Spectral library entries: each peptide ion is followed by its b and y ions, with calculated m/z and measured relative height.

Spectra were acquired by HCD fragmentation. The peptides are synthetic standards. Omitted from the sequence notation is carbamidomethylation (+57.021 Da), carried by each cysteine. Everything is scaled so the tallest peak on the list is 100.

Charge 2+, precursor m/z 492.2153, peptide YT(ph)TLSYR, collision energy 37
175.119;51 y1 / 338.182;19 y2 / 345.085;3 b2
425.214;96 y3 / 538.298;86 y4 / 639.346;100 y5

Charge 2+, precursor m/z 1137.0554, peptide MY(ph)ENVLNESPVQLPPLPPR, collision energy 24
272.172;3 y2 / 369.224;71 y3 / 375.077;5 b2
504.120;4 b3 / 618.163;11 b4 / 676.414;100 y6
717.231;24 b5 / 789.498;12 y7 / 830.315;15 b6
944.358;3 b7 / 1073.401;13 b8 / 1113.678;32 y10
1160.433;12 b9 / 1200.710;30 y11 / 1329.753;5 y12
1443.795;21 y13 / 1484.613;4 b12 / 1556.880;23 y14
1597.697;26 b13 / 1904.886;5 b16

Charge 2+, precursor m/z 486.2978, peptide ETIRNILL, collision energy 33
132.102;33 y1 / 231.098;3 b2 / 245.186;18 y2
364.208;3 b6++ / 500.283;3 b4 / 614.326;62 b5
628.414;5 y5 / 727.410;100 b6 / 741.498;15 y6
840.494;32 b7 / 842.546;5 y7

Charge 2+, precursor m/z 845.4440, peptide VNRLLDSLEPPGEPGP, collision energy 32
116.071;17 y1 / 173.092;31 y2 / 270.145;100 y3
370.220;3 b3 / 483.304;1 b4 / 553.262;8 y6
596.388;3 b5 / 650.314;67 y7 / 710.875;1 b13++
711.415;26 b6 / 798.447;2 b7 / 911.531;8 b8
1040.573;81 b9 / 1137.626;4 b10 / 1291.700;5 b12
1420.743;51 b13

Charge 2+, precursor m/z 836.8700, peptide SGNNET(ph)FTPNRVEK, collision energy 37
145.061;7 b2 / 147.113;12 y1 / 259.104;12 b3
276.155;8 y2 / 373.147;10 b4 / 375.224;7 y3
502.189;15 b5 / 531.325;7 y4 / 645.368;7 y5
742.421;100 y6 / 843.468;7 y7 / 990.537;6 y8
1171.551;7 y9

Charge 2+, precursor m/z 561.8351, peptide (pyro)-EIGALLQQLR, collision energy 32
175.119;13 y1 / 225.123;10 b2 / 282.145;29 b3
288.203;11 y2 / 329.206;3 y5++ / 353.182;86 b4
385.748;3 y6++ / 416.262;24 y3 / 466.266;25 b5
544.320;81 y4 / 579.350;4 b6 / 657.404;100 y5
770.488;49 y6 / 841.525;2 y7 / 898.547;6 y8

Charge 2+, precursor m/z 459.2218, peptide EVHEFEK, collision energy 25
147.113;28 y1 / 229.118;10 b2 / 276.155;6 y2
345.166;100 y5++ / 366.177;13 b3 / 394.701;34 y6++
423.224;14 y3 / 495.220;8 b4 / 552.266;37 y4
642.288;5 b5 / 689.325;58 y5 / 771.331;20 b6
788.394;2 y6

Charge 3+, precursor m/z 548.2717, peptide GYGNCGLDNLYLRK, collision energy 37
147.113;7 y1 / 221.092;30 b2 / 303.214;29 y2
403.748;5 y6++ / 416.298;33 y3 / 461.261;9 y7++
517.803;8 y8++ / 546.314;7 y9++ / 579.361;100 y4
626.329;27 y10++ / 692.445;27 y5 / 711.862;9 y12++
806.488;56 y6 / 921.515;83 y7 / 1034.599;20 y8
1091.621;54 y9 / 1251.651;7 y10

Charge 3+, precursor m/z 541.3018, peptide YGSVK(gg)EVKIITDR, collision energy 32
175.119;17 y1 / 221.092;20 b2 / 290.146;2 y2
308.124;6 b3 / 373.232;5 y6++ / 391.194;17 y3
422.766;4 y7++ / 487.287;3 y8++ / 504.278;35 y4
559.814;2 b9++ / 608.356;43 y9++ / 617.362;35 y5
649.330;3 b5 / 657.891;21 y10++ / 701.407;57 y11++
729.917;100 y12++ / 745.457;15 y6 / 778.373;4 b6
844.525;11 y7 / 877.441;5 b7 / 973.568;15 y8
1215.706;4 y9

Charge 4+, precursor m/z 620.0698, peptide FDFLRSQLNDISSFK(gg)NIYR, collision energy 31
175.119;29 y1 / 263.103;87 b2 / 338.182;49 y2
404.227;16 y5++ / 410.171;10 b3 / 447.727;10 b7++
451.266;22 y3 / 477.761;29 y6++ / 504.269;9 b8++
521.277;27 y7++ / 561.291;5 b9++ / 564.793;46 y8++
565.309;100 y4 / 618.804;27 b10++ / 621.336;19 y9++
652.341;12 y15+++ / 675.346;5 b11++ / 678.849;9 y10++
679.356;15 b5 / 690.036;17 y16+++ / 718.862;4 b12++
735.870;13 y11++ / 739.059;58 y17+++ / 766.388;9 b6
777.401;40 y18+++ / 792.412;7 y12++ / 807.447;53 y5
894.447;25 b7 / 954.516;27 y6 / 1007.531;12 b8
1041.548;36 y7 / 1128.580;76 y8 / 1236.601;11 b10
1241.664;3 y9 / 1356.691;3 y10

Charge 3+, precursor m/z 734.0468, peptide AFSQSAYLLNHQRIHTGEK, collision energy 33
147.113;10 y1 / 219.113;42 b2 / 306.145;13 b3
333.177;3 y3 / 434.225;19 y4 / 571.283;10 y5
610.318;10 y10++ / 666.860;16 y11++ / 684.367;3 y6
723.402;19 y12++ / 804.934;35 y13++ / 840.469;45 y7
883.958;100 b15++ / 947.998;16 y16++ / 968.527;10 y8
991.514;65 y17++ / 1105.586;10 y9 / 1219.629;13 y10
1332.713;6 y11

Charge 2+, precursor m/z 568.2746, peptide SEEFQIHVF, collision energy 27
166.086;13 y1 / 217.082;100 b2 / 265.155;5 y2
322.182;4 y5++ / 346.124;36 b3 / 395.716;5 y6++
402.214;42 y3 / 436.201;3 b7++ / 460.237;2 y7++
485.735;2 b8++ / 493.193;5 b4 / 515.298;23 y4
524.759;2 y8++ / 621.251;4 b5 / 643.356;24 y5
734.336;3 b6 / 790.425;61 y6 / 871.394;7 b7
919.467;89 y7 / 970.463;4 b8

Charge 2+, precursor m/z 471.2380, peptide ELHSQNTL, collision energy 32
132.102;100 y1 / 233.150;62 y2 / 380.193;86 b3
405.691;14 b7++ / 595.283;42 b5 / 709.326;94 b6
810.374;21 b7

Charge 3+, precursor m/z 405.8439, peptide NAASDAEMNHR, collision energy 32
156.593;6 y2++ / 175.119;56 y1 / 186.087;30 b2
213.614;3 y3++ / 257.124;6 b3 / 279.134;15 y4++
312.178;36 y2 / 343.656;14 y5++ / 344.156;2 b4
379.174;54 y6++ / 426.221;62 y3 / 436.688;33 y7++
480.204;35 y8++ / 515.722;9 y9++ / 557.261;100 y4
686.304;69 y5 / 757.341;54 y6 / 872.368;32 y7
959.400;14 y8